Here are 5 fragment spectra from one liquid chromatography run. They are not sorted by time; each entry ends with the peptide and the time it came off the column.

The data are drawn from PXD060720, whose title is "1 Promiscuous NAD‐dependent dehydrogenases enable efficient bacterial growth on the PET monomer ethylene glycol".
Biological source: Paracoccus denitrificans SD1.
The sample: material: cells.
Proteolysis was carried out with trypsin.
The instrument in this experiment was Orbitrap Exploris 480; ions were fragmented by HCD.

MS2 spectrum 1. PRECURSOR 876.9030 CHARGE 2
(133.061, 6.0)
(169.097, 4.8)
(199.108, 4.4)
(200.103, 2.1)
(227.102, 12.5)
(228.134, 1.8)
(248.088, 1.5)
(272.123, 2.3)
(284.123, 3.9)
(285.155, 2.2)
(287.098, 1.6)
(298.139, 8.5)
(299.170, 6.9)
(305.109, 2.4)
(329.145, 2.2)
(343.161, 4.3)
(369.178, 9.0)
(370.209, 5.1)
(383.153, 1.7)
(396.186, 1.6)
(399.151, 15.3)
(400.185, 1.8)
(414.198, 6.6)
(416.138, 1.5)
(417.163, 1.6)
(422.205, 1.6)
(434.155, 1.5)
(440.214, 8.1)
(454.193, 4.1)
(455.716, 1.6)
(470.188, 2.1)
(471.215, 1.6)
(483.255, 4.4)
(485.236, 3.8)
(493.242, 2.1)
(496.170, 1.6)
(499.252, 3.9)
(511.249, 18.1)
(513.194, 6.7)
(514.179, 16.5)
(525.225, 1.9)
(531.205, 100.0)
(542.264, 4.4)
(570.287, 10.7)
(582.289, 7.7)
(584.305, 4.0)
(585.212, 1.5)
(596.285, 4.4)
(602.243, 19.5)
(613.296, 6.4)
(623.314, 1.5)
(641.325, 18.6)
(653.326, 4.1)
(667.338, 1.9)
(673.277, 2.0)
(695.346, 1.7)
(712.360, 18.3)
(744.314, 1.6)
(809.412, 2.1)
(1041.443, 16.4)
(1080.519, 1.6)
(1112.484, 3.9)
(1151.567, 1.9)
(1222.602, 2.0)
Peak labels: y1 +N = 133.061, y2 +D = 248.088, y3 +G = 305.109, y4 +E = 434.155, y5 +P = 531.205, y6 +A = 602.243, y7 +A = 673.277, y8 +A = 744.314, y11 +PAE = 1041.443, y12 +A = 1112.484, b3 +AVQ = 299.170, b4 +A = 370.209, b5 +E = 499.252, b6 +A = 570.287, b7 +A = 641.325, b8 +A = 712.360, b9 +P = 809.412, b12 +AEA = 1080.519, b13 +A = 1151.567, b14 +A = 1222.602, y3-18 = 287.098, y4-18 = 416.138, y5-18 = 513.194, y5-17 = 514.179, y6-17 = 585.212, b7-18 = 623.314, internal AP = 169.097, internal PE-28 = 199.108, internal QA = 200.103, internal PE = 227.102, internal VQ = 228.134, internal AEA = 272.123, internal PEG = 284.123, internal PAE = 298.139, internal QAE = 329.145, internal AEAA = 343.161, internal APAE = 369.178, internal PEGD = 399.151, internal QAEA = 400.185, internal PAEAA = 440.214, internal PAEAAA = 511.249
Likeliest peptide: AVQAEAAAPAEAAAPEGDN 99%
RT (min): 28.1

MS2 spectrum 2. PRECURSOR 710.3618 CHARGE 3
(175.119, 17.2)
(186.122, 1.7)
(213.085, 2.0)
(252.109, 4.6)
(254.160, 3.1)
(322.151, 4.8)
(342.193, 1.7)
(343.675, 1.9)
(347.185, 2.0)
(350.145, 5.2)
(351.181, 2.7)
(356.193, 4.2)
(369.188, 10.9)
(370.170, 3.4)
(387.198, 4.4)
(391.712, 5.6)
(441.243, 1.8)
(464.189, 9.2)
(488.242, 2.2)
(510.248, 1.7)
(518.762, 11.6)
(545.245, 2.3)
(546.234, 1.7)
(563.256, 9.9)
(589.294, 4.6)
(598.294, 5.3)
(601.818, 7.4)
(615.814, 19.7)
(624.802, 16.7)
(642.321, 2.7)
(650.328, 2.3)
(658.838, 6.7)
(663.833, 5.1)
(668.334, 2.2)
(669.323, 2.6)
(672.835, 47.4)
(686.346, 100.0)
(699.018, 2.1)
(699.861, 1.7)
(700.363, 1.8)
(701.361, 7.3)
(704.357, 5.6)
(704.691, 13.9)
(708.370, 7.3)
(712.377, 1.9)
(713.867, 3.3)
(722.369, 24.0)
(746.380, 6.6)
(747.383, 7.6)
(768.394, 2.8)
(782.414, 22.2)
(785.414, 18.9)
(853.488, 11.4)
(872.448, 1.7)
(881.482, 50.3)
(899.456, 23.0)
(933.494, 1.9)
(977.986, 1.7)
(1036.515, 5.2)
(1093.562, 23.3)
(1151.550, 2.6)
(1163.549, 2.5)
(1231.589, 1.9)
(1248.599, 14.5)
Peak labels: y1 +R = 175.119, y3 +PD = 387.198, y4 +T = 488.242, y5 +T = 589.294, y6 +P = 686.346, y6^2 = 343.675, y7 +V = 785.414, y8 +N = 899.456, y9 +H = 1036.515, y9^2 = 518.762, y10 +D = 1151.550, y11 +P = 1248.599, y11^2 = 624.802, b2 +RP = 254.160, b3 +D = 369.188, b5 +QT = 598.294, b6^2 +I = 356.193, b7 +A = 782.414, b7^2 = 391.712, b8 +V = 881.482, b8^2 = 441.243, b10 +PD = 1093.562, b11^2 +H = 615.814, b12^2 +N = 672.835, b13^2 +V = 722.369, b18^2 = 977.986, y3-17 = 370.170, y6-18 = 668.334, y6-17 = 669.323, y7-17 = 768.394, y9-17^2 = 510.248, b3-18 = 351.181, b6-18^2 = 347.185, b12-18^2 = 663.833, a8 = 853.488, p-18^3 = 704.357, p-17^3 = 704.691, internal PD = 213.085, internal HN = 252.109, internal PDH = 350.145, internal PDHN = 464.189, internal PDHNV = 563.256
Likeliest peptide: RPDQTIAVPDHNVPTTPDR 99%
RT (min): 32.4

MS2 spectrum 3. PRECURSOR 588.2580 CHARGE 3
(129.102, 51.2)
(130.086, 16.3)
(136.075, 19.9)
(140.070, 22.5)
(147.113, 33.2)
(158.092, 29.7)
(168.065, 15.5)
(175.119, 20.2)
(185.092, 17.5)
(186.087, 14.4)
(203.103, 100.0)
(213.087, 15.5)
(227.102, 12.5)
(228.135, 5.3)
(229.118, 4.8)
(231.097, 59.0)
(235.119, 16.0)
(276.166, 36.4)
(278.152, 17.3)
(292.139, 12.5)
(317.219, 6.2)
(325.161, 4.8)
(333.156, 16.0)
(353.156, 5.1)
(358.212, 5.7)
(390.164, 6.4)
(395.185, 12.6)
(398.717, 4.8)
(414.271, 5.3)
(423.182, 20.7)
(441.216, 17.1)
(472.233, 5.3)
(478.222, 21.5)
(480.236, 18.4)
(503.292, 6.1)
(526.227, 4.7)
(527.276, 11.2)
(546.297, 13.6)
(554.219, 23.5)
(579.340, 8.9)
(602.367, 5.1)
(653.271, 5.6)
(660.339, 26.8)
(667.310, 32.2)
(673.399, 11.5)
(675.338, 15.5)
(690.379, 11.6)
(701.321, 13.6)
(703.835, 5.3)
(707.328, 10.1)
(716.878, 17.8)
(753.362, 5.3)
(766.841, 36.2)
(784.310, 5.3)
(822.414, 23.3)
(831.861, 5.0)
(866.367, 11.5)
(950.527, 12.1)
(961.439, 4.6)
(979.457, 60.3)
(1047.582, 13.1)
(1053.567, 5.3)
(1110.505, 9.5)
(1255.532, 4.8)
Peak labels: y1 +K = 147.113, y2 +M = 278.152, y3 +Y = 441.216, y5 +PE = 667.310, y8 +PTN = 979.457, y9 +M = 1110.505, y12^2 +GPH = 701.321, y13^2 +M = 766.841, b2 +TE = 231.097, b6 = 653.271, b7 +M = 784.310, y1-18 = 129.102, y1-17 = 130.086, y8-18 = 961.439, b2-18 = 213.087, a2 = 203.103, internal PE = 227.102, internal PH = 235.119, internal GPH = 292.139, internal PEY = 390.164, internal MGPH = 423.182, imm(Y) = 136.075
Likeliest peptide: TEMGPHMPTNPEYMK 99%
RT (min): 40.2

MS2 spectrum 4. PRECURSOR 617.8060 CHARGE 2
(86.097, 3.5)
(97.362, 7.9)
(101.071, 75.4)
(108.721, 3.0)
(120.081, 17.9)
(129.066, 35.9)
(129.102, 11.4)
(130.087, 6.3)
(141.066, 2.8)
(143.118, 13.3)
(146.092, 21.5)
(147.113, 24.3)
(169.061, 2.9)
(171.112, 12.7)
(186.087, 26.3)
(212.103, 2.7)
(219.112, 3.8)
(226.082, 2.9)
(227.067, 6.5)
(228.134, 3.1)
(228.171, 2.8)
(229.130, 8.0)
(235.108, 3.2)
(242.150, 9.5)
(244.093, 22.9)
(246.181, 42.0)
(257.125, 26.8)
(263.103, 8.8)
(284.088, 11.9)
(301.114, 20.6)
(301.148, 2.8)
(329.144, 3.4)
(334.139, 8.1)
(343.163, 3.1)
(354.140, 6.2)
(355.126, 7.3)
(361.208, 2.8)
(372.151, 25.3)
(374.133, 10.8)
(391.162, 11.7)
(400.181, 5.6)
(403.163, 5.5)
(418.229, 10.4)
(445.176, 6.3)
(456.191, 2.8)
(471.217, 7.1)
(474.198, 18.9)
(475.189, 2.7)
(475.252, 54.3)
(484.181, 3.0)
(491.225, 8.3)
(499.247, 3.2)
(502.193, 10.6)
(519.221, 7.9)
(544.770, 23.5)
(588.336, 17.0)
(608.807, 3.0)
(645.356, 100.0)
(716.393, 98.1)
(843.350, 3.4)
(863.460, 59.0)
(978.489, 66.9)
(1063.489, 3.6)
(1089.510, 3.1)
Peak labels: y1 +K = 147.113, y2 +V = 246.181, y3 +D = 361.208, y4 +G = 418.229, y5 +G = 475.252, y6 +L = 588.336, y7 +G = 645.356, y8 +A = 716.393, y9 +F = 863.460, y10 +D = 978.489, b2 +AG = 129.066, b3 +Q = 257.125, b4 +D = 372.151, b5 +F = 519.221, y1-18 = 129.102, y1-17 = 130.087, y2-18 = 228.171, y11-18^2 = 544.770, b4-18 = 354.140, b4-17 = 355.126, b5-17 = 502.193, a2 = 101.071, a3 = 229.130, a5 = 491.225, p-18^2 = 608.807, internal GL-28 = 143.118, internal GL = 171.112, internal GQ = 186.087, internal FA = 219.112, internal GLG = 228.134, internal DF-28 = 235.108, internal AGL = 242.150, internal QD = 244.093, internal DF = 263.103, internal GQD = 301.114, internal GGDV = 329.144, internal DFA = 334.139, internal LGGD = 343.163, internal QDF = 391.162, imm(L/I) = 86.097, imm(F) = 120.081
Likeliest peptide: AGQDFAGLGGDVK 99%
RT (min): 40.4

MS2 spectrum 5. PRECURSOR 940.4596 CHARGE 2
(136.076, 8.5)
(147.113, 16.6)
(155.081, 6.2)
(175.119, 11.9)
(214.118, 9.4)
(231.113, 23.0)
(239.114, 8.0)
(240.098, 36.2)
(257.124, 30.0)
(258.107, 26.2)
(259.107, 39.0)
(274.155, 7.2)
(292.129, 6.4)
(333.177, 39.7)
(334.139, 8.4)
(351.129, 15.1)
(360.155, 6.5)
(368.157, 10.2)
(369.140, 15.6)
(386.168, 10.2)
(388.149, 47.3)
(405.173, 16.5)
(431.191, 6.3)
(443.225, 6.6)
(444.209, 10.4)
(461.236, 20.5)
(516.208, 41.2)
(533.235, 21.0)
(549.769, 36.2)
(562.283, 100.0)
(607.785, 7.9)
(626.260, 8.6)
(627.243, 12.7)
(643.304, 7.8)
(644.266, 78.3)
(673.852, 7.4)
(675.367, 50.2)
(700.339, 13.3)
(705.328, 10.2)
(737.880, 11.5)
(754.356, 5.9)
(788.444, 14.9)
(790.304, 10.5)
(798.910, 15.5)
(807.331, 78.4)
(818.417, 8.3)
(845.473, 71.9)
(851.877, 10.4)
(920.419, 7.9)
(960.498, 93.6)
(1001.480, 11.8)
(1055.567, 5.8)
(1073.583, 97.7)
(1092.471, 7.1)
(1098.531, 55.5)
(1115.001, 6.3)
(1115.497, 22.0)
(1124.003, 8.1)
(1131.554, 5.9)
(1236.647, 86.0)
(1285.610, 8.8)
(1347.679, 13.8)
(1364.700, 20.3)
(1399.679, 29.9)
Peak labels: y1 +K = 147.113, y3 +GE = 333.177, y4 +Q = 461.236, y5 +T = 562.283, y6 +I = 675.367, y7 +L = 788.444, y8 +G = 845.473, y9 +D = 960.498, y10 +L = 1073.583, y11 +Y = 1236.647, y12 +Q = 1364.700, b2 +[Gln->pyro-Glu]-QF = 259.107, b3 +E = 388.149, b4 +Q = 516.208, b5 +Q = 644.266, b6 +Y = 807.331, b7 +L = 920.419, b9 +DG = 1092.471, y4-18 = 443.225, y4-17 = 444.209, y10-18 = 1055.567, y12-17 = 1347.679, y12-18^2 = 673.852, y13-18^2 = 737.880, b5-18 = 626.260, b5-17 = 627.243, b6-17 = 790.304, a2 = 231.113, a3 = 360.155, internal EQ-18 = 240.098, internal QQ = 257.124, internal EQ = 258.107, internal QY = 292.129, internal EQQ-18 = 368.157, internal EQQ = 386.168, internal FEQ = 405.173, internal FEQQ = 533.235, imm(Y) = 136.076
Likeliest peptide: [Gln->pyro-Glu]-QFEQQYLDGLITQGEK 99%
RT (min): 93.2